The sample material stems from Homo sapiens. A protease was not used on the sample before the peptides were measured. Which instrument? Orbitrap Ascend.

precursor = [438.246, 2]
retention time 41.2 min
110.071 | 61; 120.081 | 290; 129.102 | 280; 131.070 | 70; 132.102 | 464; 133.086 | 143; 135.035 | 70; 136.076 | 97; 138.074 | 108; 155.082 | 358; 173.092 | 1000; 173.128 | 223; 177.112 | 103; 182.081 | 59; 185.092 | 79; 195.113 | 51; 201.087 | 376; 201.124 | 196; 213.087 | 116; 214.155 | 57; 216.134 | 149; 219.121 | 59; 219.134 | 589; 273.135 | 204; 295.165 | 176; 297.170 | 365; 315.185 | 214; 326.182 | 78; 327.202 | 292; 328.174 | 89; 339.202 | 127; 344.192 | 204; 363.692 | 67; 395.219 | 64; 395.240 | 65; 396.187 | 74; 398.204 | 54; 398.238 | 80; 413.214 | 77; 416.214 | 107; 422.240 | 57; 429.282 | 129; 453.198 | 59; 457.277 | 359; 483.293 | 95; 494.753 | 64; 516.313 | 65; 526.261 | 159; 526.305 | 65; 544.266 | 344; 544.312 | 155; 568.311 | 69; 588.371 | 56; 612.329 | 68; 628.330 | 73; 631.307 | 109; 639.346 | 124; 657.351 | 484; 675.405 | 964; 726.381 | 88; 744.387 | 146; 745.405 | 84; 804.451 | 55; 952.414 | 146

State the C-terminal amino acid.
It is leucine or isoleucine (L/I).

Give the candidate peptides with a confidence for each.
AESKQISL, probability 0.99

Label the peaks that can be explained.
132.10 (y1+), 219.13 (y2+), 588.37 (y5+), 675.41 (y6+), 804.45 (y7+), 201.09 (b2+), 416.21 (b4+), 657.35 (b6+), 744.39 (b7+), 201.12 (y2-H2O+), 398.20 (b4-H2O+), 526.26 (b5-H2O+), 639.35 (b6-H2O+), 726.38 (b7-H2O+), 363.69 (b7-H2O++), 173.09 (a2+), 216.13 (internal-SK), 326.18 (internal-SKQ-H2O), 344.19 (internal-SKQ), 457.28 (internal-SKQI)

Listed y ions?
y1, y2, y5, y6 and y7.

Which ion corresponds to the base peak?
The peak at m/z 173.092 is assigned to a2+, which represents the first 2 residues (AE), charge 1+, minus CO.

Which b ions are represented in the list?
b2, b4, b6 and b7.

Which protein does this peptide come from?
Utrophin (UTRN, P46939), residues 1325 to 1332.